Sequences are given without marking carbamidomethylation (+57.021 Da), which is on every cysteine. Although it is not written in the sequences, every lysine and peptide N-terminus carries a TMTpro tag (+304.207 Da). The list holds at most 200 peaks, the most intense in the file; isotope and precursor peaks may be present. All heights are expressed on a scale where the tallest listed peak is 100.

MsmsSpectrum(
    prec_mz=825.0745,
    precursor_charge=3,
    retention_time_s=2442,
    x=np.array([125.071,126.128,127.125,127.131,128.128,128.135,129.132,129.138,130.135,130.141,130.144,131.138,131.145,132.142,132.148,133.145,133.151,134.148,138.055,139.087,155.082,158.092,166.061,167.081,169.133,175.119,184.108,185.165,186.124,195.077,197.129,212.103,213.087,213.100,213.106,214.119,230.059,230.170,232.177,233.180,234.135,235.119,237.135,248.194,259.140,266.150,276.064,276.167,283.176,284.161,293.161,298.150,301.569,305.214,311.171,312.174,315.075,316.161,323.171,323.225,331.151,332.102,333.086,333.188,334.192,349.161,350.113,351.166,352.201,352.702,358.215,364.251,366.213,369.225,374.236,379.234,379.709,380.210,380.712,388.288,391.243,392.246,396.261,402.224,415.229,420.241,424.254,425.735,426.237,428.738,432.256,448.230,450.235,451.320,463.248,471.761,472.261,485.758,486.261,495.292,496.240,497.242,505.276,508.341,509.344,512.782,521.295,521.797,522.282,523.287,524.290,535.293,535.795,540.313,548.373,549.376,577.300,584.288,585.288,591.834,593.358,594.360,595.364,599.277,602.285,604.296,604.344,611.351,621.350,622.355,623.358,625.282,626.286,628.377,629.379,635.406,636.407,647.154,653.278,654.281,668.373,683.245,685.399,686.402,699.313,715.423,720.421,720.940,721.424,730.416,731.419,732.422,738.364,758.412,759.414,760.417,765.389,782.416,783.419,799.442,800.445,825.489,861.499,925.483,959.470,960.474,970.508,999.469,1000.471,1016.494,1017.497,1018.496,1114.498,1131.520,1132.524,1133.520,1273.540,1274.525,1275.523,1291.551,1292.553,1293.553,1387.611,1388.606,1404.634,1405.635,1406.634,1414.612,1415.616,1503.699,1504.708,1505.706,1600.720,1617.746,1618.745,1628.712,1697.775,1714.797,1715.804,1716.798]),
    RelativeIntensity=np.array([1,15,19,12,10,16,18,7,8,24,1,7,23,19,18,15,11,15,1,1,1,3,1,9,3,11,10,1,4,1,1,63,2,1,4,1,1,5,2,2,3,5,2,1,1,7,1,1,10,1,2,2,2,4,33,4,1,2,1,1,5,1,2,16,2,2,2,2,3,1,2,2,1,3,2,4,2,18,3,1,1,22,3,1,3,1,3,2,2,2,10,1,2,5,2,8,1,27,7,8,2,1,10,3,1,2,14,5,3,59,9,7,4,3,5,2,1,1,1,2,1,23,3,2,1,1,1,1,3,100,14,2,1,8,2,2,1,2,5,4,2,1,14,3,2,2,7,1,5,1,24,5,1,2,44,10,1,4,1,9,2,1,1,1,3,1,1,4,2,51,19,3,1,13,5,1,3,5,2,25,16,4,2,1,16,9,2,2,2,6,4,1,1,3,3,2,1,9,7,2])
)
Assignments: y1 = 175.119 | y2 = 276.167 | y3 = 333.188 | y4 = 432.256 | y6 = 628.377 | y7 = 685.399 | y8 = 799.442 | y9 = 959.470 | y10 = 1016.494 | y11 = 1131.520 | y12 = 1291.551 | y13 = 1404.634 | y14 = 1503.699 | y15 = 1617.746 | y16 = 1714.797 | b1 = 392.246 | b2 = 523.287 | b3 = 622.355 | b4 = 759.414 | b4 2+ = 380.210 | b5 2+ = 428.738 | b6 = 970.508 | b6 2+ = 485.758 | b7 2+ = 535.293 | b8 2+ = 591.834 | y1-NH3 = 158.092 | y2-NH3 = 259.140 | y3-NH3 = 316.161 | y4-NH3 = 415.229 | y6-NH3 = 611.351 | y7-NH3 = 668.373 | y8-NH3 = 782.416 | y10-NH3 = 999.469 | y11-NH3 = 1114.498 | y12-H2O = 1273.540 | y12-NH3 = 1274.525 | y13-NH3 = 1387.611 | y15-NH3 = 1600.720 | y16-NH3 = 1697.775 | b2-H2O = 505.276 | b3-H2O = 604.344 | a1 = 364.251 | a2 = 495.292 | a3 = 594.360 | a4 = 731.419 | int. GP = 155.082 | int. PV-CO = 169.133 | int. PN-CO = 184.108 | int. NV-CO = 186.124 | int. PV = 197.129 | int. PN = 212.103 | int. NV = 214.119 | int. HP = 235.119 | int. VH = 237.135 | int. CD = 276.064 | int. PNV = 311.171 | int. GCN = 332.102 | int. CDG = 333.086 | int. HPN = 349.161 | int. PNVI = 424.254 | int. VHPN = 448.230 | int. PNVIC = 584.288 | int. PNVICD = 699.313 | intact tag = 305.214 | reporter = 126.128 | reporter = 127.125 | reporter = 127.131 | reporter = 128.128 | reporter = 128.135 | reporter = 129.132 | reporter = 129.138 | reporter = 130.135 | reporter = 130.141 | reporter = 130.144 | reporter = 131.138 | reporter = 131.145 | reporter = 132.142 | reporter = 132.148 | reporter = 133.145 | reporter = 133.151 | reporter = 134.148 | int. PN M+1 = 213.106 | int. PNV M+1 = 312.174 | y3 M+1 = 334.192 | b4 2+ M+1 = 380.712 | b6 2+ M+1 = 486.261 | b2 M+1 = 524.290 | b7 2+ M+1 = 535.795 | a3 M+1 = 595.364 | b3 M+1 = 623.358 | y6 M+1 = 629.379 | y7 M+1 = 686.402 | a4 M+1 = 732.422 | b4 M+1 = 760.417 | y8-NH3 M+1 = 783.419 | y8 M+1 = 800.445 | y9 M+1 = 960.474 | y10-NH3 M+1 = 1000.471 | y10 M+1 = 1017.497 | y10 M+2 = 1018.496 | y11 M+1 = 1132.524 | y11 M+2 = 1133.520 | y12-NH3 M+1 = 1275.523 | y12 M+1 = 1292.553 | y12 M+2 = 1293.553 | y13-NH3 M+1 = 1388.606 | y13 M+1 = 1405.635 | y13 M+2 = 1406.634 | y14 M+1 = 1504.708 | y14 M+2 = 1505.706 | y15 M+1 = 1618.745 | y16 M+1 = 1715.804 | y16 M+2 = 1716.798
Rank 1: SMVHPNVICDGCNGPVVGTR (prob. 99%)
Chemical formula: C96[13C]7H170N30[15N]2O32S3 | Precursor error: +0.8 ppm | Intensity explained: 84% | Bonds covered: 18 of 19 | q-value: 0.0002 | From protein: Sequestosome-1 (Sqstm1, O08623) | Protein positions: 117-136 | Organism: Rattus norvegicus | Measured neutral mass: 2472.202 Da | Order taken from the database: P15-V16

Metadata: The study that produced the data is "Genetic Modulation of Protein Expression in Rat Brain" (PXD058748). The sample was obtained from Rattus norvegicus. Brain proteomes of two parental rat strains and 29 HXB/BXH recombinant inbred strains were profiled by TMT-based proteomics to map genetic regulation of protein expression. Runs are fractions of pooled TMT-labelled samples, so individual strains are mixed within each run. Sample conditions: material: whole brain. Digestion of the proteins employed trypsin. Instrument and fragmentation method: Orbitrap Fusion, HCD.